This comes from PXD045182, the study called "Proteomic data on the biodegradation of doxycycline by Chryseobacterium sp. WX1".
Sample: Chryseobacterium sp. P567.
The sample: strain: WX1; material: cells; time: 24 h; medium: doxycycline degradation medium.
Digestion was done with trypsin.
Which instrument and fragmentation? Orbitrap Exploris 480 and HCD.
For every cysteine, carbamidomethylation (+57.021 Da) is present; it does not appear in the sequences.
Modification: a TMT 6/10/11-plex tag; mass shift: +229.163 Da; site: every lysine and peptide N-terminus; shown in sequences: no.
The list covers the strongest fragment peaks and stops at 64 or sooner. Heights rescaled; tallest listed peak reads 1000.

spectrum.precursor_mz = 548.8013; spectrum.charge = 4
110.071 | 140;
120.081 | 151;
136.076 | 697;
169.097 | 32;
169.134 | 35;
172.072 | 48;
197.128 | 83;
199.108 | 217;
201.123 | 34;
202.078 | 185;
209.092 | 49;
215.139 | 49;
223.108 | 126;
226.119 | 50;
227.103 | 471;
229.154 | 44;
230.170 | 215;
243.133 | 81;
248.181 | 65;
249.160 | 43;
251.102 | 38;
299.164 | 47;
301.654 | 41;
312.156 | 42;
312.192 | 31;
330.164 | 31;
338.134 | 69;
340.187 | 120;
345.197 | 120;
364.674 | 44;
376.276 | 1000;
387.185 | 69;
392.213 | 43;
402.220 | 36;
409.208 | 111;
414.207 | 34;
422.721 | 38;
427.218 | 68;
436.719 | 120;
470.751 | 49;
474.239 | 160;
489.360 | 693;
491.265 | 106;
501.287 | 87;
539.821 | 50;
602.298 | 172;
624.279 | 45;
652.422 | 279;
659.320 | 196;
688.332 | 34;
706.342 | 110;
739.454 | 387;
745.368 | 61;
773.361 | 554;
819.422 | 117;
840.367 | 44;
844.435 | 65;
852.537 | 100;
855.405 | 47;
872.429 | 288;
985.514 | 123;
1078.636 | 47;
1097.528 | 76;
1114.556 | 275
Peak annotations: [(376.276, "y1"), (489.360, "y2"), (652.422, "y3"), (739.454, "y4"), (852.537, "y5"), (1078.636, "y7"), (539.821, "y7 2+"), (345.197, "b1"), (474.239, "b2"), (602.298, "b3"), (659.320, "b4"), (773.361, "b5"), (872.429, "b6"), (985.514, "b7"), (1114.556, "b8"), (855.405, "b6-NH3"), (1097.528, "b8-NH3"), (745.368, "a5"), (844.435, "a6"), (172.072, "internal GN"), (199.108, "internal EP-CO"), (201.123, "internal IS"), (209.092, "internal EP-H2O"), (215.139, "internal LE-CO"), (223.108, "internal SY-CO"), (227.103, "internal EP"), (243.133, "internal LE"), (251.102, "internal SY"), (312.156, "internal EIS-H2O"), (330.164, "internal EIS"), (340.187, "internal LEP"), (427.218, "internal PEIS"), (136.076, "imm. Y"), (230.170, "whole tag")]
Putative IDs: {"DEQGNVLEPEISYLK": "very strong"}
Molecular formula: C92[13C]8H160N20[15N]2O32; Calculated monoisotopic mass: 2191.1778 Da; Mass error: -0.8 ppm; From protein: DUF3857 domain-containing protein (EU348_06140, A0A411DK98); Protein positions: 207-221; Neutral mass: 2191.176 Da; Residues the ladder does not order: P9-E10